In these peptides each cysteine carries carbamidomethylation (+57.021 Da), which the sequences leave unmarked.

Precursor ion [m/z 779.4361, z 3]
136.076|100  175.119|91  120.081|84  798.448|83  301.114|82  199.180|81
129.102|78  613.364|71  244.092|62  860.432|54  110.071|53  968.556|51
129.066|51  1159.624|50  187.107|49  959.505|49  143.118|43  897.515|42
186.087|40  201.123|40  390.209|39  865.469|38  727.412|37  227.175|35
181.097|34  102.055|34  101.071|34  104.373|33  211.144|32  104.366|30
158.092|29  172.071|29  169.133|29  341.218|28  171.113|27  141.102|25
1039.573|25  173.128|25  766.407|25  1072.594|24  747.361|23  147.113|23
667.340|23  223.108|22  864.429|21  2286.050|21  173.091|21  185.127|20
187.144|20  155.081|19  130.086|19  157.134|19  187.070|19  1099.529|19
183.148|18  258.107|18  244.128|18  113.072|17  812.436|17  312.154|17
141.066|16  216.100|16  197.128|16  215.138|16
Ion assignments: 102.06 is immonium E, 158.09 is y1-NH3, 175.12 is y1, 199.18 is a2, 227.18 is b2, 244.09 is int. GAD, 341.22 is b3, 613.36 is y5, 727.41 is y6, 766.41 is b8-NH3, 798.45 is y7, 897.52 is y8, 968.56 is y9, 1072.59 is b22-H2O++
Potential peptides:
- LLNAGADKISINSAAVANPELVR | high
Mods: none | Chemical formula: C101H174N30O33 | Intensity explained: 30% | Cleavages seen: 8 of 22 | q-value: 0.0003 | Observed mass: 2335.286 Da | Stretches of unproven order: A4-A14, P19-V22

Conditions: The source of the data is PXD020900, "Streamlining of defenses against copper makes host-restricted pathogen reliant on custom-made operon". This sample is of Bordetella bronchiseptica origin. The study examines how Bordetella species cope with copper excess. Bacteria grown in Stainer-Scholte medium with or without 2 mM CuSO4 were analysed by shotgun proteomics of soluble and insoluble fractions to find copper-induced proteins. Enzyme: trypsin. The mass spectrometer was Q Exactive.